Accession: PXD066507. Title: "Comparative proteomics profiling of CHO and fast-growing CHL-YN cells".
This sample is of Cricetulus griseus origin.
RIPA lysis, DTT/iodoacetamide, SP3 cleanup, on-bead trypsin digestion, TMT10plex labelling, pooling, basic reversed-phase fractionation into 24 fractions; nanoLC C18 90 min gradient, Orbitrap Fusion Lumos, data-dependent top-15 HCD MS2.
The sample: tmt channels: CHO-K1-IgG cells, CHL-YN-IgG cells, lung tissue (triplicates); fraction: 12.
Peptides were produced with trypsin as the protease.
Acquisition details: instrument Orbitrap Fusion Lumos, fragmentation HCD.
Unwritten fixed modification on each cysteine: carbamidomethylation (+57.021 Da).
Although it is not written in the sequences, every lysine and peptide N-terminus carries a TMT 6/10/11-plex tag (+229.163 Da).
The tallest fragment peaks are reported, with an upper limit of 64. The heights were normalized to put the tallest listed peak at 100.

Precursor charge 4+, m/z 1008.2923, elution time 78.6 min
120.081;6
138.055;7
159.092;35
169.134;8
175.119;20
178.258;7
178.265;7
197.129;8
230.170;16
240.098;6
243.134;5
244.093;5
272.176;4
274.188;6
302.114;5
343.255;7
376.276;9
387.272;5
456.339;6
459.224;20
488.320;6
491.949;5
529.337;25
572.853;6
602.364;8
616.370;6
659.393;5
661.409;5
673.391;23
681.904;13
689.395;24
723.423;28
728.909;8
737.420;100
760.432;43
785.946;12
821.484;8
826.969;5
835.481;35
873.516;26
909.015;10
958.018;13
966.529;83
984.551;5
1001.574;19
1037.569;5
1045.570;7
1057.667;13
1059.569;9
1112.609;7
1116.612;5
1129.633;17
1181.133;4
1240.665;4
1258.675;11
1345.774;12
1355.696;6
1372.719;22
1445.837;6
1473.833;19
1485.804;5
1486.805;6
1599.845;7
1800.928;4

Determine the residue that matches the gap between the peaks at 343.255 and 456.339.
A residue mass of 113.084, that of leucine or isoleucine (L/I), matches the observed gap of 113.084.

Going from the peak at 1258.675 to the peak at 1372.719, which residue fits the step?
gap=114.044; residue=asparagine (N); residue mass=114.043

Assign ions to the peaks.
y1 175.119
y2 274.188
y3 387.272
y4 488.320
y5 602.364
y6 689.395
y7 760.432
y8 873.516
y9 1001.574
y10 1129.633
y11 1258.675
y12 1372.719
y13 1485.804
y14 1599.845
b1 343.255
b2 456.339
b5 1057.667
b5^2+ 529.337
b6^2+ 572.853
b7^2+ 616.370
b8 1345.774
b8^2+ 673.391
b9 1473.833
b9^2+ 737.420
b10^2+ 785.946
b11^2+ 835.481
b12^2+ 909.015
b13^2+ 966.529
b14^2+ 1059.569
y9-17 984.551
y10-17 1112.609
y11-18 1240.665
y12-17 1355.696
b9-17^2+ 728.909
b11-17^2+ 826.969
b13-17^2+ 958.018
a9 1445.837
internal PV-28 169.134
internal PV 197.129
internal IE 243.134
internal NE 244.093
internal DW 302.114
internal PVFD 459.224
Imm-F 120.081
Imm-W 159.092
cleaved tag 230.170
y13 13C 1486.805

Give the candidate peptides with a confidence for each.
* LLKEDSSNQPVFDWIEANLNEQQIASNTLVR - confident, 99%